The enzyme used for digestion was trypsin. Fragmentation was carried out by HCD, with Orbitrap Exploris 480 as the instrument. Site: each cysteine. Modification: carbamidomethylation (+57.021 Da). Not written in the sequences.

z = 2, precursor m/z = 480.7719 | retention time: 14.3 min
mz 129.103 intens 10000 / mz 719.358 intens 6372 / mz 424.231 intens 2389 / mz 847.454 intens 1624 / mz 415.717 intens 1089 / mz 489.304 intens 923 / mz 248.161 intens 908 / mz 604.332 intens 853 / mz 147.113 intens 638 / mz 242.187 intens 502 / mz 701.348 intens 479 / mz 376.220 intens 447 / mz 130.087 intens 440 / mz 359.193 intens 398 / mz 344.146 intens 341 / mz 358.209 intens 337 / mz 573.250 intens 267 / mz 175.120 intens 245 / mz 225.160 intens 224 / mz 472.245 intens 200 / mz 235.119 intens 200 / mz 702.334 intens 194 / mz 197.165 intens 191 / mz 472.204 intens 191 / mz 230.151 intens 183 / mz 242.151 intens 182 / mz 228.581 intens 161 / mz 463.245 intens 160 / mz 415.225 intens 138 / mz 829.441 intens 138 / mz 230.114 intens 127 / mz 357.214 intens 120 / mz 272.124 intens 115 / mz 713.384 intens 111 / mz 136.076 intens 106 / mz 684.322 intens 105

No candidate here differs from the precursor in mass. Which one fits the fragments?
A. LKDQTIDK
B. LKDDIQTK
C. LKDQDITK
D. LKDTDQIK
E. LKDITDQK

B

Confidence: confident, 99%
Assigned peaks: y1 at 147.113; y2 at 248.161; y3 at 376.220; y4 at 489.304; y5 at 604.332; y6 at 719.358; y7 at 847.454; y7^2 at 424.231; b2 at 242.187; b3 at 357.214; b4 at 472.245; b6 at 713.384; y1-H2O at 129.103; y1-NH3 at 130.087; y2-H2O at 230.151; y3-H2O at 358.209; y3-NH3 at 359.193; y6-H2O at 701.348; y6-NH3 at 702.334; y7-H2O at 829.441; y7-H2O^2 at 415.225; y7-NH3^2 at 415.717; b2-NH3 at 225.160; int. QT at 230.114; int. IQ at 242.151; int. DDI at 344.146; int. DDIQ at 472.204